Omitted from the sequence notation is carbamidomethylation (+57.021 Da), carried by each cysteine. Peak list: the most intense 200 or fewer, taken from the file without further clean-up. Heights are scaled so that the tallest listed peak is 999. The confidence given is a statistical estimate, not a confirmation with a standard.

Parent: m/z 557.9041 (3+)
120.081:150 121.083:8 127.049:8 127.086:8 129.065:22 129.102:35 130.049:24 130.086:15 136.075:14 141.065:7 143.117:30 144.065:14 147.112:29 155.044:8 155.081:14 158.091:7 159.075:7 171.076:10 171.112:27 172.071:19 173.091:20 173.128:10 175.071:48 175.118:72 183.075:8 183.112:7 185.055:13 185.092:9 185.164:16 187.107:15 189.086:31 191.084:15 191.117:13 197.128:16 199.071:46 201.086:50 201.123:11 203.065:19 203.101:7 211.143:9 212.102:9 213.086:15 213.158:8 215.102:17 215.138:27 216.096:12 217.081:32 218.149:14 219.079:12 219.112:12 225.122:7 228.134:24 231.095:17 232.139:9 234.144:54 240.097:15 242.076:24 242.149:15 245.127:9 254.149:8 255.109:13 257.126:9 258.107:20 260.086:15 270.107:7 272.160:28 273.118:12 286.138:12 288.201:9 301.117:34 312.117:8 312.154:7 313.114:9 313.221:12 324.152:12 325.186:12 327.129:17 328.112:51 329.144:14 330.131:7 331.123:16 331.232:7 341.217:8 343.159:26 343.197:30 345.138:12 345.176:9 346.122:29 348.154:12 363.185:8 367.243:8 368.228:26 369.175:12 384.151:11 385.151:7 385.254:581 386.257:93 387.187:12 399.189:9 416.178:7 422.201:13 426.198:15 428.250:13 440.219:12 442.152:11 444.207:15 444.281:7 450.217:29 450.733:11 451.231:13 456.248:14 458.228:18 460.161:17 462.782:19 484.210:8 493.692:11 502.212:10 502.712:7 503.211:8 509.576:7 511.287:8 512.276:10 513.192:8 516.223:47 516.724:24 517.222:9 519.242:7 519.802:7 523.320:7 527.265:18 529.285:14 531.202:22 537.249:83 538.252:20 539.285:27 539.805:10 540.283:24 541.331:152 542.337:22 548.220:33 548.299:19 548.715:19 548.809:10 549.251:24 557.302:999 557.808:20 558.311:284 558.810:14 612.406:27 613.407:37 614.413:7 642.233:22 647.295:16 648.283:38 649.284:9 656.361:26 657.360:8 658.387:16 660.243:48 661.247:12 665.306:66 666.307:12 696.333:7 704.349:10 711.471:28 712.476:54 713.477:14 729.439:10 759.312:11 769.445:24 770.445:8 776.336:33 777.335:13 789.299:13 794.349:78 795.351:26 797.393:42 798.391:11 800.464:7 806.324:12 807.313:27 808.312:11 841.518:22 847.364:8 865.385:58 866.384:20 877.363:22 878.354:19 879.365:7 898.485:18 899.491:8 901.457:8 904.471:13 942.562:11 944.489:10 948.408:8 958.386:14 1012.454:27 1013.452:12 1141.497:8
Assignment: DSGAEAEFAEQSSESK (0.99)
Modified residues: none
Mass error: -0.2 ppm
Explained intensity: 24%
Cleavages seen: 14 of 15
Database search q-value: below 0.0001
Observed mass: 1670.690 Da
Peak assignments: y1 = 147.11, y2 = 234.14, y3 = 363.19, y4 = 450.22, y5 = 537.25, y6 = 665.31, y7 = 794.35, y8 = 865.39, y9 = 1012.45, y10 = 1141.50, b2 = 203.07, b3 = 260.09, b4 = 331.12, b5 = 460.16, b6 = 531.20, b7 = 660.24, b8 = 807.31, b9 = 878.35, y1-H2O = 129.10, y1-NH3 = 130.09, y3-H2O = 345.18, y3-H2O++ = 173.09, y5-H2O = 519.24, y6-H2O = 647.30, y6-NH3 = 648.28, y6-H2O++ = 324.15, y7-H2O = 776.34, b2-H2O = 185.06, b3-H2O = 242.08, b4-H2O = 313.11, b5-H2O = 442.15, b6-H2O = 513.19, b7-H2O = 642.23, b8-H2O = 789.30, a2 = 175.07, SGA internal = 216.10, GAE-H2O internal = 240.10, GAE internal = 258.11, EAE-H2O internal = 312.12, EQS-H2O internal = 327.13, AEQ internal = 329.14, EAE internal = 330.13, EQS internal = 345.14, AEF internal = 348.15, AEQS internal = 416.18, imm. F = 120.08, imm. F isotope = 121.08, y5 isotope = 538.25, y6-NH3 isotope = 649.28, b7 isotope = 661.25, y6 isotope = 666.31, y7-H2O isotope = 777.34, y7 isotope = 795.35, b8 isotope = 808.31, y8 isotope = 866.38, y9 isotope = 1013.45
Likely interfering peptide: DTEIDPPLSK, charge 2, m/z 557.78; its peaks: b2 = 217.08, b3 = 346.12, y4 = 444.28, y5 = 541.33, y6 = 656.36, y7 = 769.45, y8 = 898.49

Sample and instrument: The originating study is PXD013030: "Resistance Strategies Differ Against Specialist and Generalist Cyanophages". Sample details: organism: Synechococcus; treatment: cyanophage infection. The peptides result from digestion with trypsin. Instrument = Q Exactive; fragmentation = HCD.